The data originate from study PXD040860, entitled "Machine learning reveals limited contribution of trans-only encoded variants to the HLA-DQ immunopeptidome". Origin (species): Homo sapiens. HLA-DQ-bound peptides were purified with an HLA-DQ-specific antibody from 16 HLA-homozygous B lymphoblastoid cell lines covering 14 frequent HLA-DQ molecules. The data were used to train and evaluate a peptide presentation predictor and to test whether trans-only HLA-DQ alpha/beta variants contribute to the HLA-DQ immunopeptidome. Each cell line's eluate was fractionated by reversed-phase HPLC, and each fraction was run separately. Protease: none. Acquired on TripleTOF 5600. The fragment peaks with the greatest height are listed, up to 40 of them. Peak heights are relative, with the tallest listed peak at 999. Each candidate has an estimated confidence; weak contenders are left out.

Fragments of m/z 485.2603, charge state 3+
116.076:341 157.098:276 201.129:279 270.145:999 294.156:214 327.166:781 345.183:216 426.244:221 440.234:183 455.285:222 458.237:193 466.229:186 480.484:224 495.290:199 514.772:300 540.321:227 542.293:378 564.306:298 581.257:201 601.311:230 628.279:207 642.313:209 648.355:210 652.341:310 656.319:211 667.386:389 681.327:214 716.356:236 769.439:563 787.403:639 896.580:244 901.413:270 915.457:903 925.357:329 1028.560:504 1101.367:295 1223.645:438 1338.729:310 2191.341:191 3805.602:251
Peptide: ADKNISSAQIVGPGP (confident, 99%)
Matched intensity: 49%
Protein: IST1 homolog (IST1, P53990)
Location: 288-302
Protein's organism: Homo sapiens
Observed mass: 1452.759 Da
Order not fixed by the main ion series: A1-I5, P13-G14
Matched peaks:
VG internal 157.10
y3 270.15
y4 327.17
y5 426.24
b9 2+ 458.24
b10 2+ 514.77
b5 542.29
b11 2+ 564.31
y7 667.39
b7 716.36
b8 787.40
b9 915.46
b10 1028.56
b14 1338.73